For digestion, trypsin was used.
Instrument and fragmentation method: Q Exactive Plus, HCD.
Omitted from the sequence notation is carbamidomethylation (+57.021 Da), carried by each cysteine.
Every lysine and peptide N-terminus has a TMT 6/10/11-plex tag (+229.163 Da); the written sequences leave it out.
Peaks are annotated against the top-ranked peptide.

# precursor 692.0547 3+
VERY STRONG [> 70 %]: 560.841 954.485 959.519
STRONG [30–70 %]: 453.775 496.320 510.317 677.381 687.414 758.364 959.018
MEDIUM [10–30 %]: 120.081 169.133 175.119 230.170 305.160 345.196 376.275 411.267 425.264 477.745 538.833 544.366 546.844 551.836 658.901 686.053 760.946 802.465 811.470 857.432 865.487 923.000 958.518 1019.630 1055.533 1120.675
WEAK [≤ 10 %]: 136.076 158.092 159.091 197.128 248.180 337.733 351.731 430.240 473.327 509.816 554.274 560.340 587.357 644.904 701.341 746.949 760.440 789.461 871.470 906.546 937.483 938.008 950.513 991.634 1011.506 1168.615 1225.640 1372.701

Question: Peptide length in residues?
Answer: 14 residues in total.

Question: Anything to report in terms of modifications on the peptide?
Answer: No, none.

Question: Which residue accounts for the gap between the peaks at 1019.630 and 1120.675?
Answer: The residue mass of threonine (T) is 101.048, which matches the gap of 101.045.

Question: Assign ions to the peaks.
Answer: immonium F = 120.08; y1-NH3 = 158.09; internal PV-CO = 169.13; y1 = 175.12; internal PV = 197.13; tag ion = 230.17; y2-NH3 = 305.16; b1 = 345.20; b2^2+ = 351.73; b3^2+ = 425.26; b4^2+ = 453.78; y8^2+ = 477.75; b5^2+ = 510.32; b6-H2O^2+ = 551.84; y4 = 554.27; b6^2+ = 560.84; b8^2+ = 658.90; parent-H2O^3+ = 686.05; b9^2+ = 687.41; y5 = 701.34; y6 = 758.36; b10^2+ = 760.95; b11-H2O^2+ = 802.47; b11^2+ = 811.47; y7 = 857.43; y13^2+ = 865.49; b4 = 906.55; y8 = 954.49; a5 = 991.63; b5 = 1019.63; y9 = 1055.53; b6 = 1120.68; y10 = 1168.62; y11 = 1225.64; y12 = 1372.70

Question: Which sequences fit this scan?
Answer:
1. DKFGLTPVGFTMFR, 99%

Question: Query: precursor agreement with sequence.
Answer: Taking 692.0568 as the calculated m/z, the error equals -3.1 ppm.

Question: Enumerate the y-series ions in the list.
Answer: y1, y4, y5, y6, y7, y8, y9, y10, y11, y12 and y13.

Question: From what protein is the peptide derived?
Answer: Large ribosomal subunit protein mL38 (CTHT_0028920, G0S7V2, Chaetomium thermophilum), residues 419 to 432.

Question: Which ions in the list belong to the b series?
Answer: b1, b2, b3, b4, b5, b6, b8, b9, b10 and b11.